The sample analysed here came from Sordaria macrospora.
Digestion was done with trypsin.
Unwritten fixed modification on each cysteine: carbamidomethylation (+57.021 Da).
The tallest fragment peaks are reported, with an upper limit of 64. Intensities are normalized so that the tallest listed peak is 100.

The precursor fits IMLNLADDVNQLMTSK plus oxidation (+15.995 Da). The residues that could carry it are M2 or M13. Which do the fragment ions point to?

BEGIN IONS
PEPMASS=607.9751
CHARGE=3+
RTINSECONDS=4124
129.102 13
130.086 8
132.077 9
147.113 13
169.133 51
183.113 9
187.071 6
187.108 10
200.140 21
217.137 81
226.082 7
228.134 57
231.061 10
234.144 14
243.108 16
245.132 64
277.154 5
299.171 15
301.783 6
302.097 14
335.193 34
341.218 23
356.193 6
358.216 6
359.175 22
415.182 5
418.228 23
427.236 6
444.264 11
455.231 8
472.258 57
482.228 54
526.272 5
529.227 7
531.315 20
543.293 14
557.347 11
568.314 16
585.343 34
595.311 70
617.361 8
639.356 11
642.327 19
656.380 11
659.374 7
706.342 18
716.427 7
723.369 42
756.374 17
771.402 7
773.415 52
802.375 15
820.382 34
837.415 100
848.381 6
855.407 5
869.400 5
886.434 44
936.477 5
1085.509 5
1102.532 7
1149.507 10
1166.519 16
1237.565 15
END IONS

Answer: M13 (IMLNLADDVNQLM[+15.9949]TSK). Compatible with b2 at 245.132, y5 at 595.311 and y7 at 837.415: M13. Not compatible: M2.

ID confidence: almost certain
Fragment ions: {"y7": 837.415, "a2": 217.137, "y5": 595.311, "b2": 245.132, "b4": 472.258, "int. LN": 228.134, "y4": 482.228, "y7-CH4SO": 773.415, "b8": 886.434, "y6": 723.369, "b5": 585.343, "y7-NH3": 820.382, "y3": 335.193, "y4-CH4SO": 418.228, "int. LNL": 341.218, "int. MLN": 359.175, "int. LN-CO": 200.140, "y5-CH4SO": 531.315, "y6-NH3": 706.342, "int. NQ": 243.108, "b5-NH3": 568.314, "y11": 1237.565, "int. NLA": 299.171, "y2": 234.144, "int. ADD": 302.097, "y1": 147.113, "y1-H2O": 129.102, "b6-NH3": 639.356, "a4": 444.264, "b6": 656.380, "a5": 557.347, "int. DD": 231.061, "y10-NH3": 1149.507, "b4-NH3": 455.231, "y1-NH3": 130.086, "y10-CH4SO": 1102.532, "y6-CH4SO": 659.374, "b7": 771.402, "b3": 358.216, "int. AD": 187.071, "int. NQL": 356.193, "b8-NH3": 869.400, "int. LADD": 415.182, "y8": 936.477}